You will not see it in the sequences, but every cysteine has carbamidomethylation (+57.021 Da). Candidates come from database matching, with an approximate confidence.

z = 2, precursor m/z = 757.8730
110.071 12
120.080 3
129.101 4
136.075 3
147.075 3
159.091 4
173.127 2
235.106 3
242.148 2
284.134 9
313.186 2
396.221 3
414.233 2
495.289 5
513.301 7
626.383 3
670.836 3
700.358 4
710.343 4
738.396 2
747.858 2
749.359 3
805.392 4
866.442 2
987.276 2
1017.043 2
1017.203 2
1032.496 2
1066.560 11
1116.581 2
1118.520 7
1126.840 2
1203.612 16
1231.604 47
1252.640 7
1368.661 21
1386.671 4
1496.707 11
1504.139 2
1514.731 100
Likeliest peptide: DFWSLRPESLHQ
Probability correct: 99%
Chemical formula: C69H99N19O20
Share of listed intensity explained: 79%
Cleavages seen: 8 of 11
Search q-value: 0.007
Observed mass: 1513.731 Da
Order not shown by the fragments: S4-L5, P7-S9
Fragment ions:
110.071 12 immonium H
120.080 3 immonium F
129.101 4 ?
136.075 3 ?
147.075 3 y1
159.091 4 immonium W
173.127 2 ?
235.106 3 a2
242.148 2 ?
284.134 9 y2
313.186 2 ?
396.221 3 ?
414.233 2 ?
495.289 5 ?
513.301 7 ?
626.383 3 ?
670.836 3 ?
700.358 4 y11^2
710.343 4 y6
738.396 2 ?
747.858 2 ?
749.359 3 precursor-NH3^2
805.392 4 b6
866.442 2 y7
987.276 2 ?
1017.043 2 ?
1017.203 2 ?
1032.496 2 ?
1066.560 11 y9
1116.581 2 ?
1118.520 7 b9
1126.840 2 ?
1203.612 16 a10
1231.604 47 b10
1252.640 7 y10
1368.661 21 b11
1386.671 4 ?
1496.707 11 ?
1504.139 2 ?
1514.731 100 precursor

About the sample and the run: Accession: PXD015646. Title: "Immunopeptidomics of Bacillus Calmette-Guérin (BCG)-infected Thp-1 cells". PMA-differentiated THP-1 cells infected with BCG-GFP; lysis, immunoprecipitation with W6/32 (HLA class I), acid elution, RP-HPLC cleanup into two pooled fractions (odd/even); nanoLC-MS/MS on Orbitrap Fusion Lumos, HCD, searched with no enzyme specificity. Sample conditions: organism: Homo sapiens infected with Mycobacterium bovis BCG; strain: THP-1; material: macrophage-like cells (PMA-differentiated); treatment: infection with BCG-GFP; extract: HLA class I-bound peptides (W6/32 immunoprecipitation); fraction: pooled odd HPLC fractions. Keep in mind that nobody digested this sample with a protease before measuring it. Instrument for these spectra: Orbitrap Fusion Lumos.